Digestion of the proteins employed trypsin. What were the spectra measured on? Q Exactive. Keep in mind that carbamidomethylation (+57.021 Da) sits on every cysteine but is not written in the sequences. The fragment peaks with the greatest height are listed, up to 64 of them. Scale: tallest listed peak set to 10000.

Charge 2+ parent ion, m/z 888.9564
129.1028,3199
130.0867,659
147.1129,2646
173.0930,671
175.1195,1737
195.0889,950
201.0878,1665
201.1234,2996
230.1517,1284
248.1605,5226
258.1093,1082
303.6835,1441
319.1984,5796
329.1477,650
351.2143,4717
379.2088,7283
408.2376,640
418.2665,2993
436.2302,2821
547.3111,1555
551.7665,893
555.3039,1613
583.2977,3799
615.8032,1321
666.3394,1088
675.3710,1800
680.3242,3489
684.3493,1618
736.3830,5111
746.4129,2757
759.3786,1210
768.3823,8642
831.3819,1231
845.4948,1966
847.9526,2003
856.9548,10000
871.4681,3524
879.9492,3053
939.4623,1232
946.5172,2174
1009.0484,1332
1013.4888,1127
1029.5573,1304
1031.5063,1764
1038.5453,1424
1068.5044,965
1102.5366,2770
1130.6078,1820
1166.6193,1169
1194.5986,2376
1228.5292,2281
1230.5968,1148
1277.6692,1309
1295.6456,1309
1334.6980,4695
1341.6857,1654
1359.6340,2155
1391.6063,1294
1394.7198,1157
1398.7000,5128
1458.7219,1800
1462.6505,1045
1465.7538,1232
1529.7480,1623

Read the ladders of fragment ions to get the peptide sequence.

Taking the precursor at m/z 888.9564 with its charge of 2+, we get a neutral mass of 1775.898 Da.

y series (read from the C-terminus; start 19.018, water plus a proton):
y1 147.1129: +128.0951 = K
y2 248.1605: +101.0476 = T
y3 319.1984: +71.0379 = A
y4 418.2665: +99.0681 = V
y5 547.3111: +129.0446 = E
y6 675.3710: +128.0599 = Q
y7 746.4129: +71.0419 = A
y9 946.5172: +200.1043 = a gap (could be L/I + S, or T + V, in either order)
y11 1194.5986: +248.0814 = a gap (could be M(+15.99) + T, in either order)
y12 1341.6857: +147.0871 = F
y13 1398.7000: +57.0143 = G
Delta mass, final y ion to intact peptide (MH+): 378.21 = unidentified residues

From a start of one proton (1.007), the b ions read from the N-terminal end:
b? 379.2088: +378.2015 = unidentified residues
b? 436.2302: +57.0214 = G
b? 583.2977: +147.0675 = F
b? 684.3493: +101.0516 = T
b? 831.3819: +147.0326 = M(+15.99)
b? 1031.5063: +200.1244 = a gap (could be L/I + S, or T + V, in either order)
b? 1102.5366: +71.0303 = A
b? 1230.5968: +128.0602 = Q
b? 1359.6340: +129.0372 = E
b? 1458.7219: +99.0879 = V
b? 1529.7480: +71.0261 = A
Last b -> MH+ - H2O (whole peptide): 229.15 = a gap (could be K + T, in either order)

Combined: <378.2015>GFTM[+15.9949]<200.1244>AQEVATK. These steps give only the mass of each gap.

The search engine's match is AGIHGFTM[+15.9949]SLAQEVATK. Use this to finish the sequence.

Gap 378.2015 -> AGIH (378.202)
Gap 200.1244 -> SL (200.116)
Calculated mass 1775.888 Da; observed 1775.898 Da.

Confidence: confident
Annotation:
147.11: y1
248.16: y2
319.20: y3
418.27: y4
547.31: y5
675.37: y6
746.41: y7
946.52: y9
1194.60: y11
1341.69: y12
1398.70: y13
768.38: y14 2+
379.21: b4
436.23: b5
583.30: b6
684.35: b7
831.38: b8
1031.51: b10
1102.54: b11
551.77: b11 2+
1230.60: b12
615.80: b12 2+
1359.63: b13
680.32: b13 2+
1458.72: b14
1529.75: b15
129.10: y1-H2O
130.09: y1-NH3
230.15: y2-H2O
1029.56: y10-CH4SO
1130.61: y11-CH4SO
1277.67: y12-CH4SO
1334.70: y13-CH4SO
736.38: y14-CH4SO 2+
759.38: y14-H2O 2+
666.34: b7-H2O
1013.49: b10-H2O
1038.55: b11-CH4SO
1295.65: b13-CH4SO
1465.75: b15-CH4SO
351.21: a4
408.24: a5
555.30: a6
856.95: prec-CH4SO 2+
879.95: prec-H2O 2+
173.09: internal AT
195.09: internal HG
201.12: internal SL
258.11: internal QE
329.15: internal AQE